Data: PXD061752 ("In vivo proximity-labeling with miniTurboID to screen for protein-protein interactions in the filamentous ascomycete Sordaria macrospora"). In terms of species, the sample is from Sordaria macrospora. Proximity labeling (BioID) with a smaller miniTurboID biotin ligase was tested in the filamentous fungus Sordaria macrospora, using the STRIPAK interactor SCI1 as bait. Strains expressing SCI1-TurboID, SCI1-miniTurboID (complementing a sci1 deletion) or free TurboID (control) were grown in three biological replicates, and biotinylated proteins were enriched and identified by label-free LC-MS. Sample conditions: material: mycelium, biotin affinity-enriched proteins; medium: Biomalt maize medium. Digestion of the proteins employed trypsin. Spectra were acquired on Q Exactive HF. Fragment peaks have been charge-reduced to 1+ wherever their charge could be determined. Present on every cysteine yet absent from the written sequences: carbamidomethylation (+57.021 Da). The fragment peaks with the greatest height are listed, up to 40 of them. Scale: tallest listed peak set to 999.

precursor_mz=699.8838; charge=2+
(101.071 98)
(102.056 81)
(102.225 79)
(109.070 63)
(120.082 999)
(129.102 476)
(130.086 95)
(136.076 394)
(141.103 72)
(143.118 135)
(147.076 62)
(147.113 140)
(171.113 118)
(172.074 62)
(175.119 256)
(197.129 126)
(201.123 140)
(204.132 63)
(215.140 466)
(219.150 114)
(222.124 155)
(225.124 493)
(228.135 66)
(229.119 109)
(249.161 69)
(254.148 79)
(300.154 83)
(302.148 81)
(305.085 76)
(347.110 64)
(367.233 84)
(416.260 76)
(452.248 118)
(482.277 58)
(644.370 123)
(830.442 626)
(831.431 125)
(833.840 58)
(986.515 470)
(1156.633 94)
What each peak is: y8+ at 830.442; b2-H2O+ at 225.124; y10+ at 986.515; a2+ at 215.140; y1+ at 175.119; internal EV-CO at 201.123; internal LG-CO at 143.118; y6+ at 644.370; b5-H2O+ at 452.248; internal LG at 171.113; internal EV at 229.119; y12+ at 1156.633; b3+ at 300.154; a1+ at 102.056; y4+ at 416.260; internal GLG at 228.135
Peptide: ELGLGVGEVEALGR
How sure: near certain
Mods: none | Elemental formula: C60H103N17O21 | Monoisotopic mass: 1397.7514 Da | Bonds covered: 7 of 13 | Observed mass: 1397.753 Da